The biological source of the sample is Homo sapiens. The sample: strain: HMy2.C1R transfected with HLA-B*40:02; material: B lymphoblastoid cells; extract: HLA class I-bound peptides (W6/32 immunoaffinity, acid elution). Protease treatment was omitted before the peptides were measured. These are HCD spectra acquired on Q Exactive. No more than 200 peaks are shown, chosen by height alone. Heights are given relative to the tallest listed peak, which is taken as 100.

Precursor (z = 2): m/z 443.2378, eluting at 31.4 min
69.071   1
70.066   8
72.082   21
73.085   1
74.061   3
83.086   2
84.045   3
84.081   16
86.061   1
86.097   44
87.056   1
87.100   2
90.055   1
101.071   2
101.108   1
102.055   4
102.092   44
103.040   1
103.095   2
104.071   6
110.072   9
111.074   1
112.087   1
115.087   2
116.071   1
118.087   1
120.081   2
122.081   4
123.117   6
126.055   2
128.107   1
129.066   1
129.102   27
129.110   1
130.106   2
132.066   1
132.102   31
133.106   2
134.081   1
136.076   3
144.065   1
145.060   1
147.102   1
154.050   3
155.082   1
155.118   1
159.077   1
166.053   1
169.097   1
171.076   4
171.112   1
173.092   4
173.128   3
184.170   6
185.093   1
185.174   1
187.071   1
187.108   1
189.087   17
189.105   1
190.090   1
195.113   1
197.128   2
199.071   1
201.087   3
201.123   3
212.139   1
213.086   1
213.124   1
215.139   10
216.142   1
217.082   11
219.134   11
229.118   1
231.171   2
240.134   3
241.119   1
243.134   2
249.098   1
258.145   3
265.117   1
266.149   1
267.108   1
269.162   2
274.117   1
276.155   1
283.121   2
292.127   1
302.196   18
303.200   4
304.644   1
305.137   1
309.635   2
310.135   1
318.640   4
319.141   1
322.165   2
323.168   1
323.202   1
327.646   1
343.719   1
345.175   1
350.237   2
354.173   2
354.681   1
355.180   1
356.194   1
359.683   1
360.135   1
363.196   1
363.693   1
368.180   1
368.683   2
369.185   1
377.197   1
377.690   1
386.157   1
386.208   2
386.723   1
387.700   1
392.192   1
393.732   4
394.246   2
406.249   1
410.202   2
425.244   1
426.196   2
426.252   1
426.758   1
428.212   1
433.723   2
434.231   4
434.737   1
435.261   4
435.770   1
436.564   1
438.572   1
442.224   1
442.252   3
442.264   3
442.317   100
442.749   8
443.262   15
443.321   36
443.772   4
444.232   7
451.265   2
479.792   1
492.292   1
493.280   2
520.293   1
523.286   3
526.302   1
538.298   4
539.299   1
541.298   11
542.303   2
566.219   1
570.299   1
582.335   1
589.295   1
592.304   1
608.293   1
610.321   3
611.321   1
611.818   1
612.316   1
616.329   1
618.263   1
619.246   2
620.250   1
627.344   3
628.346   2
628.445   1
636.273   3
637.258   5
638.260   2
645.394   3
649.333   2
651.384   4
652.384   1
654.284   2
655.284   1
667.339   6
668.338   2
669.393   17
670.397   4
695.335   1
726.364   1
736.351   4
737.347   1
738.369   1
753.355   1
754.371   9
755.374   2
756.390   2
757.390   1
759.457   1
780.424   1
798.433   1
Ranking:
  SEKPPAGSI | 99%
PTMs: none | Elemental formula: C38H64N10O14 | Mass error: +0.8 ppm | Explained intensity: 32% | Bonds covered: 6 of 8 | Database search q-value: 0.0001 | Taxon: Homo sapiens | Stretches of unproven order: P4-A6
Fragment matches: 70.066: imm. P, 84.045: imm. E-H2O, 84.081: imm. K-NH3, 86.097: imm. L/I, 87.100: imm. L/I isotope, 101.108: imm. K, 102.055: imm. E, 132.102: y1, 133.106: y1 isotope, 189.087: a2, 190.090: a2 isotope, 199.071: b2-H2O, 201.123: y2-H2O, 217.082: b2, 219.134: y2, 258.145: y3-H2O, 266.149: int PPA, 276.155: y3, 345.175: b3, 368.683: b8-H2O 2+, 369.185: b8-H2O 2+ isotope, 377.690: b8 2+, 394.246: int KPPA, 410.202: int PPAGS, 434.231: parent-H2O 2+, 523.286: y6-H2O, 541.298: y6, 542.303: y6 isotope, 592.304: b6-H2O, 610.321: b6, 611.321: b6 isotope, 649.333: b7-H2O, 651.384: y7-H2O, 652.384: y7-H2O isotope, 667.339: b7, 668.338: b7 isotope, 669.393: y7, 670.397: y7 isotope, 754.371: b8, 755.374: b8 isotope, 780.424: y8-H2O, 798.433: y8